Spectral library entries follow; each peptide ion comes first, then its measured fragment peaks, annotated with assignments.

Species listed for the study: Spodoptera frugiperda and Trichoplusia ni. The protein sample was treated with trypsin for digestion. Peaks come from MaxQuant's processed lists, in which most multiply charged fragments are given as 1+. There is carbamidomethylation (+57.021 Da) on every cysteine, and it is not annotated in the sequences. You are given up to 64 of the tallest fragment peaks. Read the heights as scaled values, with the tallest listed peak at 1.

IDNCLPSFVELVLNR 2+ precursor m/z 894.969
132.077:0.053
133.043:0.036 (imm(C(cam)))
175.119:0.051 (y1)
183.113:0.011
184.072:0.025
185.092:0.010 (int PS)
199.180:0.011
201.123:0.014 (a2)
229.118:0.066 (b2)
230.077:0.025 (int DN)
246.127:0.034 (int CL-CO)
247.085:0.012 (int NC-CO)
247.104:0.017
272.135:0.017 (y2-NH3)
274.122:0.025 (int CL)
275.080:0.081 (int NC)
289.162:0.033 (y2)
296.196:0.017
297.155:0.022
297.182:0.016
299.099:0.093
325.151:0.021 (b3-H2O)
332.161:0.025 (int PSF)
343.162:0.083 (b3)
360.188:0.104
367.161:0.032
388.164:0.033 (int NCL)
390.108:0.085 (int DNC)
394.171:0.025
395.155:0.041
402.243:0.078 (y3)
411.223:0.040
412.182:0.133
418.103:0.014
431.229:0.021 (int PSFV)
458.170:0.028
475.197:0.029 (a4)
480.245:0.033
486.165:0.019 (b4-NH3)
497.271:0.017
501.314:0.040 (y4)
503.191:0.089 (b4)
525.264:0.014
542.259:0.015
560.271:0.033 (int PSFVE)
571.254:0.032
588.273:0.015
614.398:0.066 (y5)
616.274:0.011 (b5)
655.344:0.011
673.355:0.049 (int PSFVEL)
743.439:0.061 (y6)
772.425:0.029
842.509:0.056 (y7)
885.507:0.011
989.577:0.042 (y8)
1076.609:0.059 (y9)
1155.653:0.025 (y10-H2O)
1156.642:0.053 (y10-NH3)
1173.663:1.000 (y10)
1286.745:0.084 (y11)
1446.774:0.027 (y12)
Reliability: 0.99

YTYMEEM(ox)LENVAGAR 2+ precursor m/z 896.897
110.072:0.053
119.049:0.025
120.081:0.128
129.102:0.052
130.086:0.030
136.076:1.000 (imm(Y))
147.113:0.045
158.092:0.025 (y1-NH3)
175.119:0.162 (y1)
192.102:0.149
200.103:0.042 (int AGA)
212.103:0.025
215.139:0.025
219.113:0.113
230.080:0.036
233.096:0.027 (int ME-CO)
237.123:0.230 (a2)
246.156:0.036 (y2)
247.108:0.238 (b2-H2O)
261.090:0.077 (int ME)
265.118:0.239 (b2)
267.116:0.154 (int YM-CO)
277.119:0.050
283.144:0.303
294.145:0.051
295.111:0.077 (int YM)
300.120:0.032
303.177:0.200 (y3)
311.139:0.130
357.186:0.028 (y4-NH3)
365.149:0.038
374.214:0.223 (y4)
376.149:0.033
388.116:0.058 (int EEM(ox)-H2O)
390.133:0.025 (int MEE)
406.128:0.028 (int EEM(ox))
410.171:0.293 (b3-H2O)
424.156:0.041 (int YME)
424.221:0.034
428.180:0.096 (b3)
440.183:0.035
441.245:0.191
473.284:0.077 (y5)
505.244:0.211
542.295:0.063
587.327:0.213 (y6)
608.293:0.031
716.368:0.230 (y7)
829.452:0.222 (y8)
871.436:0.030
912.490:0.208 (y9-CH4SO)
976.489:0.100 (y9)
1023.523:0.046
1041.532:0.277 (y10-CH4SO)
1050.512:0.025
1087.525:0.025 (y10-H2O)
1105.531:0.107 (y10)
1152.558:0.062
1170.574:0.337 (y11-CH4SO)
1216.566:0.028 (y11-H2O)
1234.569:0.113 (y11)
1301.614:0.224 (y12-CH4SO)
1365.617:0.068 (y12)
1464.677:0.097 (y13-CH4SO)
Reliability: 0.99

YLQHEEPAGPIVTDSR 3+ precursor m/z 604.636
110.072:0.177 (imm(H))
115.087:0.064
116.071:0.053
120.081:0.119
127.087:0.140 (int GP-CO)
129.102:0.130
130.086:0.056
136.076:0.523 (imm(Y))
141.102:0.076 (int PA-CO)
147.113:0.109
155.081:0.223 (int GP)
158.092:0.069 (y1-NH3)
169.097:0.066 (int PA)
175.119:0.223 (y1)
183.149:0.365 (int PI-CO)
201.123:0.049 (int VT)
211.144:0.143 (int PI)
212.103:0.059
215.139:0.079
226.119:0.053 (int PAG)
227.101:0.062 (int EP)
233.165:0.088
240.170:0.061
243.133:0.056
244.093:0.049
245.124:0.046 (y2-NH3)
249.099:0.051 (int HE-H2O)
249.160:0.154 (a2)
262.151:1.000 (y2)
267.109:0.077 (int HE)
268.165:0.077 (int GPI)
272.172:0.055
277.153:0.078 (b2)
378.140:0.068 (int HEE-H2O)
379.209:0.157 (int LQH)
385.256:0.052
396.151:0.079 (int HEE)
478.225:0.364 (y4)
514.281:0.044 (a4)
542.272:0.069 (b4)
577.294:0.800 (y5)
587.294:0.055
588.280:0.090
597.337:0.072
621.261:0.052
637.293:0.044
671.313:0.142 (b5)
673.351:0.086 (y6-NH3)
690.379:0.308 (y6)
753.353:0.075
772.360:0.046 (a6)
782.336:0.054
787.431:0.340 (y7)
800.356:0.418 (b6)
844.453:0.211 (y8)
851.424:0.049
897.406:0.074 (b7)
915.488:0.067 (y9)
950.441:0.075 (b8-H2O)
965.470:0.063
968.449:0.084 (b8)
997.476:0.051 (a9)
1025.468:0.377 (b9)
1203.571:0.047
Reliability: 0.99

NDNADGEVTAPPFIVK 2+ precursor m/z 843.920
110.072:0.092
120.081:0.144 (imm(F))
129.103:0.087 (y1-H2O)
130.087:0.043 (y1-NH3)
136.076:0.073
147.113:0.113 (y1)
158.092:0.051 (int NA-CO)
169.097:0.044 (int AP)
173.092:0.032 (int TA)
175.119:0.076
183.149:0.031
184.072:0.034
185.165:0.036
186.088:0.070 (int NA)
187.071:0.036 (int AD)
201.087:0.065
201.124:0.031 (int VT)
202.082:0.047 (a2)
212.067:0.040 (b2-H2O)
213.051:0.041 (b2-NH3)
213.086:0.039
227.102:0.041
230.077:0.323 (b2)
245.129:0.035 (int PF)
246.181:0.066 (y2)
263.140:0.272
277.119:0.050
284.087:0.037 (int DGE-H2O)
301.114:0.051 (int DNA)
302.097:0.037 (int DGE)
310.067:0.050
326.110:0.033 (b3-H2O)
327.093:0.082 (b3-NH3)
342.182:0.144 (int PPF)
344.120:0.148 (b3)
358.210:0.068 (int PFI)
359.265:0.043 (y3)
396.198:0.053
398.129:0.037 (b4-NH3)
400.185:0.041
415.157:0.096 (b4)
425.212:0.055
427.272:0.105
455.266:0.256 (int PPFI)
490.238:0.062
513.158:0.042 (b5-NH3)
513.264:0.047
538.298:0.054
554.335:0.208 (int PPFIV)
572.346:0.074
584.305:0.062
603.387:0.093 (y5)
625.371:0.040
682.427:0.045
700.439:1.000 (y6)
726.420:0.039
771.476:0.134 (y7)
860.389:0.097
872.526:0.202 (y8)
971.601:0.120 (y9)
1102.516:0.048
1157.658:0.092 (y11)
1174.626:0.033
1272.684:0.056 (y12)
Reliability: 0.99